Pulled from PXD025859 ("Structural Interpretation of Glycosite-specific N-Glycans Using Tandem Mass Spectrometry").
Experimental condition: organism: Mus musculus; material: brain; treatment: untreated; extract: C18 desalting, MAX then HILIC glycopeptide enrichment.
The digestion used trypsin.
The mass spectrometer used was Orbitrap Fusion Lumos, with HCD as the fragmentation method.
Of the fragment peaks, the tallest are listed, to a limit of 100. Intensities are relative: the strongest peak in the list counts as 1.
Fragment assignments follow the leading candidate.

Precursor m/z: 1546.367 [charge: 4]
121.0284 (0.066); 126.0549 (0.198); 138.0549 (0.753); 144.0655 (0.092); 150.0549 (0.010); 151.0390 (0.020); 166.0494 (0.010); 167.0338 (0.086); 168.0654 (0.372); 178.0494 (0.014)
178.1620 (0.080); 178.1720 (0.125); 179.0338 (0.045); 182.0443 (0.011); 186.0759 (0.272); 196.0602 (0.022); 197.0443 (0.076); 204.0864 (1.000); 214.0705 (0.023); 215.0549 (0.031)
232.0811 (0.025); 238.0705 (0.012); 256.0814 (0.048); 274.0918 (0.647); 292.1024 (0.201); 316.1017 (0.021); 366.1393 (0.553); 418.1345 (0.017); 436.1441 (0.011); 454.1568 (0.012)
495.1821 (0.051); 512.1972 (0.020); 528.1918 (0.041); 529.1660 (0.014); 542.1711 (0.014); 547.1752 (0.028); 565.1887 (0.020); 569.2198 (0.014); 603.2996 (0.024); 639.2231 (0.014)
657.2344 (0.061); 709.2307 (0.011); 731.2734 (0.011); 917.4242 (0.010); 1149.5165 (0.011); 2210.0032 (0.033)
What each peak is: nothing assigned
Plausible peptides: unidentified